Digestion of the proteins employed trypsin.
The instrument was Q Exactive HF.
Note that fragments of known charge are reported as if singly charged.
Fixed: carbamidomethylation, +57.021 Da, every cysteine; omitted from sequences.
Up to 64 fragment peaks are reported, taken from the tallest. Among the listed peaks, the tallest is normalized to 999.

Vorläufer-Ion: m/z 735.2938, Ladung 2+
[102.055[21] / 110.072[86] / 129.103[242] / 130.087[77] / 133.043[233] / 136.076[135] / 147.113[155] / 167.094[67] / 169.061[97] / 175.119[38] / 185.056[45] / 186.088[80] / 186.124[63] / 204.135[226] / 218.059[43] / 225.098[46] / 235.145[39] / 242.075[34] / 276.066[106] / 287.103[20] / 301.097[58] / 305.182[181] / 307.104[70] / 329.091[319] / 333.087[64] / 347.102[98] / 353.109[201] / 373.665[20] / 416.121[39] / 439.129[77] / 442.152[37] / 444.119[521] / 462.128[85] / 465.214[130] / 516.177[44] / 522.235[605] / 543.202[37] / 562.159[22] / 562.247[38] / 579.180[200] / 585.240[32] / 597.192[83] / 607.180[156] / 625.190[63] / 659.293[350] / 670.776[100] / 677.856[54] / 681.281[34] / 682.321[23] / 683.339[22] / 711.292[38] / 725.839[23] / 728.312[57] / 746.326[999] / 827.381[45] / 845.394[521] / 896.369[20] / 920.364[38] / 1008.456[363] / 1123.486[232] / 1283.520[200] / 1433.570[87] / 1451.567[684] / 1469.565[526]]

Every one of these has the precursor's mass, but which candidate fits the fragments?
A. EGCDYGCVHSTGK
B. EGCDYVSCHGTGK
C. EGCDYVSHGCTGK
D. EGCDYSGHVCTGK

C
b and y ions with a match: 12 for A, 15 for B, 17 for C and 13 for D.

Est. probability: 99%
Fragment annotation: 102.055 a1; 110.072 H immonium; 129.103 y1-H2O; 130.087 y1-NH3; 133.043 C(cam) immonium; 136.076 Y immonium; 147.113 y1; 169.061 b2-H2O; 186.124 y2-H2O; 204.135 y2; 218.059 int(GC); 225.098 int(SH); 276.066 int(CD); 305.182 y3; 329.091 b3-H2O; 333.087 int(GCD); 347.102 b3; 373.665 y7 2+; 439.129 int(CDY); 442.152 int(SHGC); 444.119 b4-H2O; 462.128 b4; 465.214 y4; 522.235 y5; 562.247 y10 2+; 607.180 b5-H2O; 625.190 b5; 659.293 y6; 670.776 y12 2+; 728.312 y7-H2O; 746.326 y7; 827.381 y8-H2O; 845.394 y8; 1008.456 y9; 1123.486 y10; 1283.520 y11